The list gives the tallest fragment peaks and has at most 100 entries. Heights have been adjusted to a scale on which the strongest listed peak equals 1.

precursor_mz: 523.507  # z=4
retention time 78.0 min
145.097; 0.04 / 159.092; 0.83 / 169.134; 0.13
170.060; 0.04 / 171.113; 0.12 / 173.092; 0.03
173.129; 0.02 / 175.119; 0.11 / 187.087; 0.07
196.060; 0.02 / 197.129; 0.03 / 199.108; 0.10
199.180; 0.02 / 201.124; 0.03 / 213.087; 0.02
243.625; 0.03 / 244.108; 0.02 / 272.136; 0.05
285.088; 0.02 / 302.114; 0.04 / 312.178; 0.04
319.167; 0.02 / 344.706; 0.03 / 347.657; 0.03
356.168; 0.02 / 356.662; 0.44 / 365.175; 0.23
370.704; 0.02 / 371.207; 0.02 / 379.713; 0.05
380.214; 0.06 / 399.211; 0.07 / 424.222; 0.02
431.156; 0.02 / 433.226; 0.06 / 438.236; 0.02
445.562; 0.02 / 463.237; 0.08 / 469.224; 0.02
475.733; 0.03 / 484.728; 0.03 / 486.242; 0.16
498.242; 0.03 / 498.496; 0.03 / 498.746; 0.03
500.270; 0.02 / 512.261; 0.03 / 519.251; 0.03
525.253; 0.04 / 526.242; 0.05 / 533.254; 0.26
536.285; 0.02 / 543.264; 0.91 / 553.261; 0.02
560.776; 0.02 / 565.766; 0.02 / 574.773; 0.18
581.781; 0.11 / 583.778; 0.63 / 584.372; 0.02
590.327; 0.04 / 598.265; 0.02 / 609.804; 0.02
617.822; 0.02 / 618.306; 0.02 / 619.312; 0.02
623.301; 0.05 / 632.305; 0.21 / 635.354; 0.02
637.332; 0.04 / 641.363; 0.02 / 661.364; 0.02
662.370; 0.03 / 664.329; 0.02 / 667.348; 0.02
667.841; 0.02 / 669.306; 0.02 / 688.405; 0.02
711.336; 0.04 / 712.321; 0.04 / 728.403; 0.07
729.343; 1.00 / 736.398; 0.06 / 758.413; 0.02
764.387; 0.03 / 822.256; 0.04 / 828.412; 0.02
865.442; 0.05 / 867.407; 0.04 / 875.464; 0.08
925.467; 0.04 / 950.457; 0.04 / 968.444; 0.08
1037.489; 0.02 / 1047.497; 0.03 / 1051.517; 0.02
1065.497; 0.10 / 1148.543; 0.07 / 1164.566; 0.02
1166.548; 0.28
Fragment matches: 159.092 imm(W); 169.134 int. PV-CO; 171.113 a2; 173.129 int. SL-CO; 175.119 y1; 197.129 int. PV; 199.108 b2; 201.124 int. SL; 213.087 int. DP; 243.625 y4++; 244.108 int. WG; 272.136 y5++; 302.114 int. WD; 312.178 y2; 319.167 b6++; 356.168 y6-H2O++; 356.662 y6-NH3++; 365.175 y6++; 399.211 y3; 424.222 b8-H2O++; 431.156 int. EWD; 433.226 b8++; 463.237 y8++; 486.242 y4; 498.242 y17++++; 498.496 y17++++ M+1; 498.746 y17++++ M+2; 500.270 b5; 519.251 p-NH3++++; 525.253 y5-H2O; 526.242 y5-NH3; 536.285 int. PTSLH; 543.264 y5; 574.773 b10-H2O++; 583.778 b10++; 623.301 b11-H2O++; 632.305 b11++; 635.354 int. PTSLHV; 637.332 b6; 669.306 y11-H2O++; 711.336 y6-H2O; 712.321 y6-NH3; 729.343 y6; 736.398 b7; 828.412 y7; 865.442 b8; 925.467 y8; 1051.517 b9; 1148.543 b10-H2O; 1166.548 b10
Assignment: TPTSLHVEWDPVWGSSHR
Confidence: 99%
Modifications: none
Explained intensity: 78%
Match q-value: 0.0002
From protein: Fibronectin type-III domain-containing protein (WBGene00107389, A0A8R1UDF7)
Taxon: Pristionchus pacificus
Neutral mass: 2089.999 Da
Order not shown by the fragments: T3-L5

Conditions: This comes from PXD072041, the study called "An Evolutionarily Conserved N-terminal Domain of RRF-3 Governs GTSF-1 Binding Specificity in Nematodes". Organisms in this study: Caenorhabditis briggsae and Pristionchus pacificus. Gravid adult lysate immunoprecipitation; short SDS-PAGE run, in-gel trypsin digestion, StageTip desalting; nano-LC C18 94 min gradient on Q Exactive Plus, top 10 data-dependent acquisition, label-free quantification with MaxQuant. Recorded for this sample: material: whole animals (gravid adults); genotype: wild type; treatment: IgG control (rabbit IgG); time: adult; extract: immunoprecipitation. The protease used was trypsin. Run on Q Exactive Plus, fragmented with HCD.